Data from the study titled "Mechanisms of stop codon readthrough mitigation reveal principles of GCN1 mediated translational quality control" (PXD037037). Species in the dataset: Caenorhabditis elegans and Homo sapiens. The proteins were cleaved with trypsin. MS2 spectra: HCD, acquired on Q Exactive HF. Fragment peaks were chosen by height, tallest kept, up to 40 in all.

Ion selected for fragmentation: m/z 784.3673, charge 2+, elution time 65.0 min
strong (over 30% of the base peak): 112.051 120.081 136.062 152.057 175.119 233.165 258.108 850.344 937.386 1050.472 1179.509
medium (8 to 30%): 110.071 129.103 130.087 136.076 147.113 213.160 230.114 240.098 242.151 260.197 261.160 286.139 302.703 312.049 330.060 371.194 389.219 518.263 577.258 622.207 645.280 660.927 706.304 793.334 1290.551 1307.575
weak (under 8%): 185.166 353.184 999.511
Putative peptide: FIQEISGSEGETDR
Assignment confidence: secure
Mods: none; Calculated monoisotopic mass: 1566.7162 Da; Intensity explained: 61%; Bonds covered: 8 of 13; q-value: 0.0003; From protein: THO complex subunit 5 (thoc-5, C2BR94); Organism: Caenorhabditis elegans; Measured neutral mass: 1566.720 Da; Order not fixed by the main ion series: F1-I2, S6-G7, G10-D13
Annotation: 120.081 immonium F; 175.119 y1+; 230.114 QE-CO internal; 233.165 a2+; 240.098 QE-H2O internal; 242.151 IQ internal; 258.108 QE internal; 261.160 b2+; 353.184 IQE-H2O internal; 371.194 IQE internal; 389.219 b3+; 518.263 b4+; 577.258 y5+; 645.280 y12-H2O++; 706.304 y6+; 793.334 y7+; 937.386 y9+; 1050.472 y10+; 1179.509 y11+; 1290.551 y12-NH3+; 1307.575 y12+